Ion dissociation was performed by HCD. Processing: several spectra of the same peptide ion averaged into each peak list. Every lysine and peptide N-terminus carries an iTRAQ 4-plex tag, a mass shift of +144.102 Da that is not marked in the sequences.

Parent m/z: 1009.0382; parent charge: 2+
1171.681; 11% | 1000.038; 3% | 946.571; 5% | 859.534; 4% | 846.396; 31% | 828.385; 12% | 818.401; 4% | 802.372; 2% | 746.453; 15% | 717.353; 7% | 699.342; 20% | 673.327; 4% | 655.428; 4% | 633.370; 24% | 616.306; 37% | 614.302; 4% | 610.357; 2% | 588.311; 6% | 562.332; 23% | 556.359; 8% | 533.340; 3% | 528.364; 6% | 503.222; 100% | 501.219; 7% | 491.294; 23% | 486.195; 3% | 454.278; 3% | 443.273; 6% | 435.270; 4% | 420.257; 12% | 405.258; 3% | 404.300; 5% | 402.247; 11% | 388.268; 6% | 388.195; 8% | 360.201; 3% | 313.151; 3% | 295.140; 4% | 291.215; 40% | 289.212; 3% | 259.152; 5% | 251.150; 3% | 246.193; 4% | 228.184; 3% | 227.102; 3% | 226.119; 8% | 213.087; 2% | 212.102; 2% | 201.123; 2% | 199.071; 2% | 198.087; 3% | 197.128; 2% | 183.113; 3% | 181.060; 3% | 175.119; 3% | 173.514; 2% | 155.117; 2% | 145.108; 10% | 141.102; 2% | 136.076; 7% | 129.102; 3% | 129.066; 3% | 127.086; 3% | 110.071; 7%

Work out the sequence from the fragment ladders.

Precursor neutral mass is 2016.062 Da (m/z 1009.0382, charge state 2+).

y fragments, read from the C-terminus, starting with one water and one proton (19.018):
y1 291.215: +272.197 = K(+144.10)
y2 420.257: +129.042 = E
y3 491.294: +71.037 = A
y4 562.332: +71.038 = A
y5 633.370: +71.038 = A
y6 746.453: +113.083 = L/I
y7 859.534: +113.081 = L/I
y8 946.571: +87.037 = S
y10 1171.681: +225.110 = a gap that could be P + Q
From: last y ion; to: whole peptide (MH+); difference: 845.39 = a stretch that the mass alone does not identify

The b series goes from the N-terminus, and its starting value is a proton (1.007):
b1 259.152: +258.145 = N with the terminal +144.10
b2 388.195: +129.043 = E
b3 503.222: +115.027 = D
b4 616.306: +113.084 = L/I
b5 717.353: +101.047 = T
b6 846.396: +129.043 = E

Sequence with mass gaps: NEDLTE(225.110 Da)SLLAAAEK. Any L could be I.

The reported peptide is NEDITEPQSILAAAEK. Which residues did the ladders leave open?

- PQ: calculated 225.111, observed 225.110
Peptide mass: 2016.062 Da (calculated).

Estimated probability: 99%
Interpreted peaks: 145.108: tag ion; 183.113: int(SI-H2O); 201.123: int(SI); 226.119: int(PQ); 227.102: int(EP); 259.152: b1; 291.215: y1; 295.140: int(PQS-H2O); 313.151: int(PQS); 360.201: a2; 388.195: b2; 402.247: y2-H2O; 420.257: y2; 486.195: b3-NH3; 491.294: y3; 503.222: b3; 562.332: y4; 588.311: a4; 610.357: int(PQSILA); 616.306: b4; 633.370: y5; 699.342: b5-H2O; 717.353: b5; 746.453: y6; 818.401: a6; 828.385: b6-H2O; 846.396: b6; 859.534: y7; 946.571: y8; 1000.038: p-H2O++; 1171.681: y10